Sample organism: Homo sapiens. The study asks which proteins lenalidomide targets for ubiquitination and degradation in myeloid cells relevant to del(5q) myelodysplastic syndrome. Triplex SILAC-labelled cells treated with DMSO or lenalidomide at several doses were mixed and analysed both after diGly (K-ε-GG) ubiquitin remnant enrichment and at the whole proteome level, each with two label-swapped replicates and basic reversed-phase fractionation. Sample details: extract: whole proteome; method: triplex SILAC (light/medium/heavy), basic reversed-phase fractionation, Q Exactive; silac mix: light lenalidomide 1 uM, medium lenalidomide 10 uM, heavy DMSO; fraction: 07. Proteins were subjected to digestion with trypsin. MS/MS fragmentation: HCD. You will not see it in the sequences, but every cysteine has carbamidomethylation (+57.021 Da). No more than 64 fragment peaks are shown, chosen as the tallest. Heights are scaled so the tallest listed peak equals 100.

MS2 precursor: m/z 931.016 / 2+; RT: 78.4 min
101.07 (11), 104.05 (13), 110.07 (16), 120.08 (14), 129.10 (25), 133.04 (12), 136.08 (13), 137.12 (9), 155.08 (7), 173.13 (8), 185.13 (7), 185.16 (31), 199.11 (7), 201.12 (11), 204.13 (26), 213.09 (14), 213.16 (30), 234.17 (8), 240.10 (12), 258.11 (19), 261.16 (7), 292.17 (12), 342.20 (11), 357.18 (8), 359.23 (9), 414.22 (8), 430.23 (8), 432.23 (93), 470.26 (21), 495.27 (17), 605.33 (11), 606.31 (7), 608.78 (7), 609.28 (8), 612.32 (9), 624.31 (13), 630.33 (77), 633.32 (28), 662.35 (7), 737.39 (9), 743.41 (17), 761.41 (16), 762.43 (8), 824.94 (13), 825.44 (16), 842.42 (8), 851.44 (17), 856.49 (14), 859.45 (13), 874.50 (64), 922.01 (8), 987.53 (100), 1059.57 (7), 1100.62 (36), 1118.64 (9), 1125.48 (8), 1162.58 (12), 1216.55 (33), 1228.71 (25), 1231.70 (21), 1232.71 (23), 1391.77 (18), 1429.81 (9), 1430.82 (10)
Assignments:
  987.53 y9
  432.23 y4
  630.33 y6
  874.50 b7
  1100.62 y10
  185.16 a2
  213.16 b2
  633.32 b5
  204.13 y2
  129.10 y1-H2O
  1228.71 y11
  1232.71 b10 iso1
  470.26 b4
  1231.70 b10
  258.11 internal EQ
  1391.77 y12
  743.41 y7
  825.44 y14²⁺ iso1
  761.41 b6
  120.08 imm F
  856.49 b7-H2O
  824.94 y14²⁺
  104.05 imm M
  136.08 imm Y
  240.10 internal EQ-H2O
  292.17 internal YK
  101.07 imm Q
  342.20 b3
  1430.82 b12 iso1
  1429.81 b12
  612.32 y6-H2O
  922.01 parent-H2O²⁺
  414.22 y4-H2O
  357.18 internal VEQ
  199.11 internal PT
  261.16 internal FL
Call: LVEQYKLPFLPTPMGK [confident, 99%]
Modified residues: none
Molecular formula: C89H141N19O22S
Monoisotopic mass: 1860.0219 Da
Cleavages seen: 10 of 15
Protein match: 2-hydroxyacyl-CoA lyase 1 (HACL1, Q9UJ83)
Residues: 236-251
Taxon: Homo sapiens
Measured neutral mass: 1860.017 Da
Residues whose order the peaks leave open: L1-V2, P8-F9, P11-T12, P13-M14, G15-K16